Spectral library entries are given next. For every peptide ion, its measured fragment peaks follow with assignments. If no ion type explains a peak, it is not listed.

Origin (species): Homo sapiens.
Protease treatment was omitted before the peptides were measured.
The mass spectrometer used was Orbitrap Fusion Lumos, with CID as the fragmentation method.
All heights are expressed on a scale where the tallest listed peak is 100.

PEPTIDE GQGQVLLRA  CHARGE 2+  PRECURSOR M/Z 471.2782
> 186.087:9 (b2)
> 246.155:29 (y2)
> 359.240:25 (y3)
> 417.749:8 (b8-18^2)
> 418.243:43 (b8-17^2)
> 426.755:100 (b8^2)
> 571.391:24 (y5)
> 696.403:33 (b7)
> 756.475:49 (y7)
Certainty: fairly confident

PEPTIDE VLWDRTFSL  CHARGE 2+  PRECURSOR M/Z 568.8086
> 185.165:12 (a2)
> 201.123:1 (y2-18)
> 213.159:14 (b2)
> 219.133:13 (y2)
> 366.201:3 (y3)
> 399.237:2 (b3)
> 449.237:1 (y4-18)
> 453.727:5 (y7-18^2)
> 462.731:33 (y7^2)
> 467.250:1 (y4)
> 494.254:7 (b8-18^2)
> 503.260:16 (b8^2)
> 514.264:2 (b4)
> 519.270:4 (y8^2)
> 623.350:6 (y5)
> 670.366:7 (b5)
> 720.373:1 (y6-18)
> 738.377:16 (y6)
> 771.414:10 (b6)
> 906.447:8 (y7-18)
> 918.482:50 (b7)
> 924.456:100 (y7)
> 1005.513:9 (b8)
Certainty: confident